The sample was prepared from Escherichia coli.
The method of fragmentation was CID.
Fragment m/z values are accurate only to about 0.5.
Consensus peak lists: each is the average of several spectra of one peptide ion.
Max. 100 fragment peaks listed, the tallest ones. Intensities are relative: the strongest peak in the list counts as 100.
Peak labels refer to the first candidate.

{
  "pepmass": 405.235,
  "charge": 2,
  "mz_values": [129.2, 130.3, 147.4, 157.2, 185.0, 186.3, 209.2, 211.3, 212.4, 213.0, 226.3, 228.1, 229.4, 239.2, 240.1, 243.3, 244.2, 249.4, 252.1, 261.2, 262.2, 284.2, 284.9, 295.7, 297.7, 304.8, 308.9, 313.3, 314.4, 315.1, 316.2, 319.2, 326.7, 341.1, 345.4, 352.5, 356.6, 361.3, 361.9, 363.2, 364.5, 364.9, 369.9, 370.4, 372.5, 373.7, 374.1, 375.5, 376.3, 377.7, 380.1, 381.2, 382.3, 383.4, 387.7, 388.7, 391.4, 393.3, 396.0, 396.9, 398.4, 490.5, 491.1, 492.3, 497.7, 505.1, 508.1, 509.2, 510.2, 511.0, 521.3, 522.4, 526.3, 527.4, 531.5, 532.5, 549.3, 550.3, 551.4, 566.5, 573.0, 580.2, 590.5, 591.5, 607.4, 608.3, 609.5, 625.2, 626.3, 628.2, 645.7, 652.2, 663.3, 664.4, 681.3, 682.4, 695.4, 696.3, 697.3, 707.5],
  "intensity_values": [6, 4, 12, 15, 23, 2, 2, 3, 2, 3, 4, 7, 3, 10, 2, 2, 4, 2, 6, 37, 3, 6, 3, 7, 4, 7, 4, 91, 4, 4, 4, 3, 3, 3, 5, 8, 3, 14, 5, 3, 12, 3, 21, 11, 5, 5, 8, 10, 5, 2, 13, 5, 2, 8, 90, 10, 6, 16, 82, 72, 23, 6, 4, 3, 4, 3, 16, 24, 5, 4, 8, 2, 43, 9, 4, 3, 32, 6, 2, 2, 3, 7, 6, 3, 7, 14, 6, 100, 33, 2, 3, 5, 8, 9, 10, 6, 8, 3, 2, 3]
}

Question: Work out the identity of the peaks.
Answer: {"157.2": "a_2", "185.0": "b_2", "261.2": "y_2", "284.2": "b_3", "313.3": "y_5++", "369.9": "y_6++", "380.1": "y_3-H2O", "396.0": "p-H2O++", "398.4": "y_3", "509.2": "y_4-NH3", "510.2": "y_4-NH3 iso1", "526.3": "y_4", "527.4": "y_4 iso1", "549.3": "b_5", "550.3": "b_5 iso1", "608.3": "y_5-NH3", "625.2": "y_5", "626.3": "y_5 iso1", "663.3": "b_6"}

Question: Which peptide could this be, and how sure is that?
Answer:
* ALVQHNK, 99%

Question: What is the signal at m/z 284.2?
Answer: m/z 284.2 corresponds to b_3, i.e. the first 3 residues (ALV), charge 1+.